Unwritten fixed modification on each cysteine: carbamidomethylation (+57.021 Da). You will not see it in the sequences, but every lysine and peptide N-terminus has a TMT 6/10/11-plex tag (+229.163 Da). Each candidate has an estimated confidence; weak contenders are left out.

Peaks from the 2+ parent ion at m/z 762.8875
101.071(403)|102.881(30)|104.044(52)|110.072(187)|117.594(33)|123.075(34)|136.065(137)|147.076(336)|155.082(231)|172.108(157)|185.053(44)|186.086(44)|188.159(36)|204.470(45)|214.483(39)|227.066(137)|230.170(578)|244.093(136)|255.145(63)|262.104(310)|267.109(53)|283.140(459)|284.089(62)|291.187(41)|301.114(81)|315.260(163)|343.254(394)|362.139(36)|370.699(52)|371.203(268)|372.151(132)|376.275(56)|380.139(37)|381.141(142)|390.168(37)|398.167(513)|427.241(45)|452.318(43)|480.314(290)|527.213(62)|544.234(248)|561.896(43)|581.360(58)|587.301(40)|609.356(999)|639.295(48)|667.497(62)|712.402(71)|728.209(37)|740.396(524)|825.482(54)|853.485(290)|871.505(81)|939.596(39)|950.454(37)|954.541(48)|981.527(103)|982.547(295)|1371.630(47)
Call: IHEMLQPGQDQ
Est. probability: 0.99
Chemical formula: C62[13C]4H106N17[15N]O21S; Calculated monoisotopic mass: 1523.7605 Da; Error: -0.0 ppm; Share of listed intensity explained: 75%; Bonds covered: 8 of 10; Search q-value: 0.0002; Residues the ladder does not order: P7-Q9
Peaks accounted for:
101.071(403) [immonium Q]|102.881(30) [?]|104.044(52) [?]|110.072(187) [immonium H]|117.594(33) [?]|123.075(34) [?]|136.065(137) [?]|147.076(336) [y1]|155.082(231) [int(PG)]|172.108(157) [?]|185.053(44) [?]|186.086(44) [int(GQ)]|188.159(36) [?]|204.470(45) [?]|214.483(39) [?]|227.066(137) [?]|230.170(578) [whole tag]|244.093(136) [y2-H2O]|255.145(63) [?]|262.104(310) [y2]|267.109(53) [int(HE)]|283.140(459) [int(QPG)]|284.089(62) [?]|291.187(41) [?]|301.114(81) [int(GQD)]|315.260(163) [a1]|343.254(394) [b1]|362.139(36) [?]|370.699(52) [?]|371.203(268) [?]|372.151(132) [y3-H2O]|376.275(56) [?]|380.139(37) [?]|381.141(142) [?]|390.168(37) [?]|398.167(513) [int(PGQD)]|427.241(45) [b5++]|452.318(43) [a2]|480.314(290) [b2]|527.213(62) [y5-NH3]|544.234(248) [y5]|561.896(43) [?]|581.360(58) [a3]|587.301(40) [?]|609.356(999) [b3]|639.295(48) [?]|667.497(62) [?]|712.402(71) [a4]|728.209(37) [?]|740.396(524) [b4]|825.482(54) [a5]|853.485(290) [b5]|871.505(81) [?]|939.596(39) [?]|950.454(37) [?]|954.541(48) [?]|981.527(103) [b6]|982.547(295) [?]|1371.630(47) [?]

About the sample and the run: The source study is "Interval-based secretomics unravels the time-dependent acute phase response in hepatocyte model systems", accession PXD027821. Sample: Homo sapiens. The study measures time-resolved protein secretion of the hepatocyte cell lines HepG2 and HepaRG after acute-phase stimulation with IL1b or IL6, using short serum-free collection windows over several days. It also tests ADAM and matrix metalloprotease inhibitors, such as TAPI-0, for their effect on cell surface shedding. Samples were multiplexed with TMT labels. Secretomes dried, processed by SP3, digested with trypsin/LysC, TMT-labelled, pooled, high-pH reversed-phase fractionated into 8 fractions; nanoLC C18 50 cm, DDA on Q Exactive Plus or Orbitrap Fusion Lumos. Sample conditions: material: secretome (cell culture supernatant). Enzymatic digestion was performed using trypsin.